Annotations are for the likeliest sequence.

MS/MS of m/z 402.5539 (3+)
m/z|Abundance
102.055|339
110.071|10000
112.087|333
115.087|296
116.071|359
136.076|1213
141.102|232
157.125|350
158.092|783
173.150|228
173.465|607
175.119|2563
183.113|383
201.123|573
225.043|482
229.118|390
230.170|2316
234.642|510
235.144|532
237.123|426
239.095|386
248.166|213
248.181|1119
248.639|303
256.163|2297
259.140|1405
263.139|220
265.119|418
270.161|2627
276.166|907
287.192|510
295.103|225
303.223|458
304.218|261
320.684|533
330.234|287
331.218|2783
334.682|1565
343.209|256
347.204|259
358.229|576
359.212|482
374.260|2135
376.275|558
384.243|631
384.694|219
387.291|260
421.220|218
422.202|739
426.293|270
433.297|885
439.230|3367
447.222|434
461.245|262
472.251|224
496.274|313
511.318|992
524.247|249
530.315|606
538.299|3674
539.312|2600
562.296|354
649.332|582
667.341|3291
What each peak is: y(1) at 175.119 | y(2) at 276.166 | y(3) at 439.230 | y(4) at 538.299 | y(5) at 667.341 | b(1) at 331.218 | b(3) at 539.312 | b(3)++ at 270.161 | b(4)++ at 334.682 | y(1)-NH3 at 158.092 | y(2)-NH3 at 259.140 | y(3)-H2O at 421.220 | y(3)-NH3 at 422.202 | y(5)-H2O at 649.332 | b(2)-H2O at 384.243 | a(1) at 303.223 | a(2) at 374.260 | a(3) at 511.318 | internal EV-CO at 201.123 | internal EV at 229.118 | internal VY-CO at 235.144 | internal YT-CO at 237.123 | internal VY at 263.139 | internal YT at 265.119 | immonium E at 102.055 | immonium H at 110.071 | immonium R-NH3 at 112.087 | immonium Y at 136.076 | whole tag at 230.170
Top hit: (+229.16)-TAHEVYTR, 99%
Elemental formula: C50[13C]4H85N14[15N]O16 | Precursor error: -0.4 ppm | Share of listed intensity explained: 75% | From protein: Aminopeptidase-like protein (CTHT_0067260, G0SGR2) | Protein's organism: Chaetomium thermophilum | Observed mass: 1204.640 Da | Residues whose order the peaks leave open: A2-H3

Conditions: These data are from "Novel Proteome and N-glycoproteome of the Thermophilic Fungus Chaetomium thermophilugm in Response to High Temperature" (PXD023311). The sample originates from Thermochaetoides thermophila. Conditions of this sample: strain: CGMCC 3.17990; material: mycelium; medium: CCM medium; time: 3 days growth; temperature: 30, 50 and 55 °C mixed in one TMT set; fraction: 15. The enzyme used for digestion was trypsin. Run on Q Exactive Plus, fragmented with HCD.